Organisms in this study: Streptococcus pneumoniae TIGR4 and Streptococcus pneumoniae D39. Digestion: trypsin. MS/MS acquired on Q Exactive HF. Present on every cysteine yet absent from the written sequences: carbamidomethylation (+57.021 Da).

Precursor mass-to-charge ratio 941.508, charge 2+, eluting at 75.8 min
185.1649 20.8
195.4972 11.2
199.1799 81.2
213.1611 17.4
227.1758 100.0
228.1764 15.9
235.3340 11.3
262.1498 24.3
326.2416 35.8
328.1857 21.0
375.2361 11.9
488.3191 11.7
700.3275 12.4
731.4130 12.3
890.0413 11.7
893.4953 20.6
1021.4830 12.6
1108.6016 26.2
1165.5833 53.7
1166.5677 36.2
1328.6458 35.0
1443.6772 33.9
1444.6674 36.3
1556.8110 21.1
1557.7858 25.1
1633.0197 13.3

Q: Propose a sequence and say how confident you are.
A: IIVLDYGSQYNQLISR (confidence 0.99)

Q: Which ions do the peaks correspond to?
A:
199.1799,a2
227.1758,b2
228.1764,b2 M+1
262.1498,y2
326.2416,b3
328.1857,internal VLD
375.2361,y3
488.3191,y4
893.4953,y7
1165.5833,y10
1328.6458,y11
1443.6772,y12

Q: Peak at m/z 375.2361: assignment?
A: m/z 375.2361 = y3; the last 3 residues (ISR), charge 1+.